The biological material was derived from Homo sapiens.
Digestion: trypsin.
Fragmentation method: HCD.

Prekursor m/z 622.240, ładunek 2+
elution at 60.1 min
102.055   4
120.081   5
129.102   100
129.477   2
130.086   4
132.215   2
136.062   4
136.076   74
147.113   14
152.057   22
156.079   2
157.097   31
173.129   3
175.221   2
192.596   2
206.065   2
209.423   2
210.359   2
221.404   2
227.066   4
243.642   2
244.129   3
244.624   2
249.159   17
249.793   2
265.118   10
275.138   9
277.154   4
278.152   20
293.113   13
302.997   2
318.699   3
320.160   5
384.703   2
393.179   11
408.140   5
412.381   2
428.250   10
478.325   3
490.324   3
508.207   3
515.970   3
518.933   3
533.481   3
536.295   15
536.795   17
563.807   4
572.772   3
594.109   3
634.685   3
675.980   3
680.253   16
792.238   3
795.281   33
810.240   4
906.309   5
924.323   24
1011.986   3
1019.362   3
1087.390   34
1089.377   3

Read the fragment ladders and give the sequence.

The precursor m/z of 622.240 at charge 2+ translates to a neutral mass of 1242.465 Da.

y series, read from the C-terminus, beginning at water plus a proton (19.018):
y1 147.113: +128.095 = K
y2 278.152: +131.039 = M
y3 393.179: +115.027 = D
y4 508.207: +115.028 = D
y6 680.253: +172.046 = a gap consistent with D + G
y7 795.281: +115.028 = D
y8 924.323: +129.042 = E
y9 1087.390: +163.067 = Y
Whole peptide (MH+) minus the last y ion: 156.08 = a gap consistent with R, or G + V

b series, read from the N-terminus, starting from a proton (1.007):
b? 157.097: +156.090 = a gap consistent with R, or G + V
b? 320.160: +163.063 = Y

From these steps alone: [156.090 Da]YED[172.046 Da]DDMK.

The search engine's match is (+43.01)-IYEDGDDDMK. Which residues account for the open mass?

156.090 Da is (+43.01)-I, whose residues add up to 156.090.
172.046 Da is GD, whose residues add up to 172.048.
The whole peptide comes to 1242.471 Da, against 1242.465 measured.

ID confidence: 0.99
Explained peaks:
y1	147.11
y2	278.15
y3	393.18
y4	508.21
y6	680.25
y7	795.28
y8	924.32
y9	1087.39
b1	157.10
b2	320.16
y1-NH3	130.09
y8-H2O	906.31
a1	129.10
int YE-CO	265.12
int YE	293.11
int YED	408.14
imm(E)	102.06
imm(Y)	136.08